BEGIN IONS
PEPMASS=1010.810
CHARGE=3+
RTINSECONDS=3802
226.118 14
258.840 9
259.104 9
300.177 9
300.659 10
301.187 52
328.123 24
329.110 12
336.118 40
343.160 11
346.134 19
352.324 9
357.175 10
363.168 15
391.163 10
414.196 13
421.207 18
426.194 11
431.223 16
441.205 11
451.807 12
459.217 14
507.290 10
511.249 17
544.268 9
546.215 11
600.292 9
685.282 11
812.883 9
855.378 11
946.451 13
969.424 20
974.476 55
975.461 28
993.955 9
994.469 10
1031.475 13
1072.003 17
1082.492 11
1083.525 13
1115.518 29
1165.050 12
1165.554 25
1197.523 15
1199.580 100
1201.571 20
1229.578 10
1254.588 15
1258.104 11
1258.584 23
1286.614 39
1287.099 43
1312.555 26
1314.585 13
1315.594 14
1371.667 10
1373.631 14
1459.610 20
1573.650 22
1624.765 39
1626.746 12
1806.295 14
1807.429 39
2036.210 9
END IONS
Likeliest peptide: SNSGLGGEVSGVM[Oxidation]SKPNVDPQPWFQDGPK (secure, 99%)
Modified residues: oxidation on M13
Calculated mass: 3029.4189 Da
Matched intensity: 55%
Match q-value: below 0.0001
From protein: LIM domain-containing protein 1 (LIMD1, Q9UGP4)
Precursor neutral mass: 3029.408 Da
Residues whose order the peaks leave open: S1-S3, G11-V12, M13-K15, P16-V18, P20-Q21, P22-F24, Q25-D26, G27-K29
Fragment ions: 226.118 is int(PQ) | 259.104 is int(NSG) | 301.187 is y3 | 328.123 is b4-H2O | 329.110 is b4-NH3 | 343.160 is int(GGEV) | 346.134 is b4 | 357.175 is int(LGGE) | 363.168 is int(M[Oxidation]SK) | 391.163 is int(SGVM[Oxidation]) | 426.194 is int(PNVD) | 431.223 is a5 | 441.205 is b5-H2O | 459.217 is b5 | 544.268 is y5 | 600.292 is y10 2+ | 685.282 is b8-NH3 | 812.883 is y14 2+ | 974.476 is y8 | 993.955 is y17 2+ | 1072.003 is y19 2+ | 1083.525 is y20-CH4SO 2+ | 1115.518 is y20 2+ | 1165.050 is y21 2+ | 1165.554 is y21 2+ M+1 | 1199.580 is y10 | 1229.578 is y22 2+ | 1258.104 is y23 2+ | 1286.614 is y24 2+ | 1314.585 is y11 | 1315.594 is y11 M+1 | 1371.667 is y26 2+ | 1624.765 is y14

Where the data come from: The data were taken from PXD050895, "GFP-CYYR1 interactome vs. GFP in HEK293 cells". Biological source: Homo sapiens. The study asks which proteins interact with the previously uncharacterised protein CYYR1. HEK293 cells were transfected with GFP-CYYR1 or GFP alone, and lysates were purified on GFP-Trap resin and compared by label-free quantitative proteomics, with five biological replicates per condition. Peptides were generated by digestion with trypsin. Peptides were fragmented with HCD and the spectra were recorded on Q Exactive HF-X.